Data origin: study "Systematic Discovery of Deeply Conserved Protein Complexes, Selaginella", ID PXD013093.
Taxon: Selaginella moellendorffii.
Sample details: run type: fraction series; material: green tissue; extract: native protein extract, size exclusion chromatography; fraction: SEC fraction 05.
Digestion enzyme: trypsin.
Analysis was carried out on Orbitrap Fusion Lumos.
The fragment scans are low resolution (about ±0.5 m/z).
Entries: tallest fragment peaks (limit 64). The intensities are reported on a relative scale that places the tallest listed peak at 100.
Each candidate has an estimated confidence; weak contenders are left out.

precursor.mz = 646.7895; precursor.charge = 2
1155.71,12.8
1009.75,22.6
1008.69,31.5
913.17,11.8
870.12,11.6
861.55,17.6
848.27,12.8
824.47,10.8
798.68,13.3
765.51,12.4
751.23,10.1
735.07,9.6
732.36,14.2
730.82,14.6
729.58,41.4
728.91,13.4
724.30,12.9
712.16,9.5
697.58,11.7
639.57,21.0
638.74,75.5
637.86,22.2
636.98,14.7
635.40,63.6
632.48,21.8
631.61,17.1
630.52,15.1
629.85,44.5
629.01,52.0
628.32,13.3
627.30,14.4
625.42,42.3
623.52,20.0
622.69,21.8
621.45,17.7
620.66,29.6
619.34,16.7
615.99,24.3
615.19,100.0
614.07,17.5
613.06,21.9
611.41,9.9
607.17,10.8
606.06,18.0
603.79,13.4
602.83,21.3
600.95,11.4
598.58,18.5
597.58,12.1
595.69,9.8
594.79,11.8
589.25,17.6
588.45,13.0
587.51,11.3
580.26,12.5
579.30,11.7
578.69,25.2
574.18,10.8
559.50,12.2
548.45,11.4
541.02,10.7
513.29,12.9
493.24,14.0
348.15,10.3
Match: HM(ox)FSGEPASASR
Estimated confidence: 90%
Mods: oxidation on M2; Share of listed intensity explained: 15%; Source protein: V-type proton ATPase subunit F (SELMODRAFT_234216, D8SIY8); Position in protein: 119-130; Taxon: Selaginella moellendorffii; Neutral mass: 1291.564 Da; Stretches of unproven order: S4-E6, P7-R12
Explained peaks:
| m/z | ion |
|---|---|
| 588.45 | y6 |
| 637.86 | parent-H2O(2+) |
| 638.74 | parent-NH3(2+) |
| 861.55 | y9 |
| 1008.69 | y10 |
| 1009.75 | y10 13C |
| 1155.71 | y11 |